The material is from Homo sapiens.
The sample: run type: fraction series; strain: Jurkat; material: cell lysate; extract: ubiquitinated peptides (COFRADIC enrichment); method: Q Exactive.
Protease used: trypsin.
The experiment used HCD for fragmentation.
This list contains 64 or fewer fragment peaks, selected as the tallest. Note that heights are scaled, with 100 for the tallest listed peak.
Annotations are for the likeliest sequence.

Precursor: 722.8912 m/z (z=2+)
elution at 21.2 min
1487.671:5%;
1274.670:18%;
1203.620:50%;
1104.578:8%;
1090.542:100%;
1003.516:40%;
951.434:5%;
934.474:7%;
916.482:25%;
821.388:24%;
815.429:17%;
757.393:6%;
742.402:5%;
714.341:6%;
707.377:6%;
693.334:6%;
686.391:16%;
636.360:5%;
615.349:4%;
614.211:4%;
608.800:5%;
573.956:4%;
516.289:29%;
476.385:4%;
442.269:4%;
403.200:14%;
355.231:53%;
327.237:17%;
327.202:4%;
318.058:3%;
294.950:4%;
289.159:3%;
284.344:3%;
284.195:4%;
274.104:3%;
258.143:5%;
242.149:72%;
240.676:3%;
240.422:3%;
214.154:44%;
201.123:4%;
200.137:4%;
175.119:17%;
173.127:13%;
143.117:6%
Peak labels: 1090.542 is y(10), 242.149 is b(2), 355.231 is b(3), 1203.620 is y(11), 214.154 is a(2), 1003.516 is y(9), 516.289 is y(4), 916.482 is y(8), 1274.670 is y(12), 327.237 is a(3), 815.429 is y(7), 175.119 is y(1), 686.391 is y(6), 403.200 is y(3), 173.127 is int(IS-CO), 143.117 is a(1), 615.349 is y(5), 327.202 is int(VLN), 201.123 is int(IS), 442.269 is b(4), 284.195 is int(AVL), 289.159 is y(2)
Call: (ac)-KAISSTEAVLNNR
Confidence in the match: 0.98
Alternatives: nothing close
Modified residues: acetylation on the N-terminus
Molecular formula: C60H105N19O22
Monoisotopic mass: 1443.7682 Da
Intensity explained: 81%
Bond coverage: 12 of 12
Neutral mass: 1443.768 Da
Order not shown by the fragments: none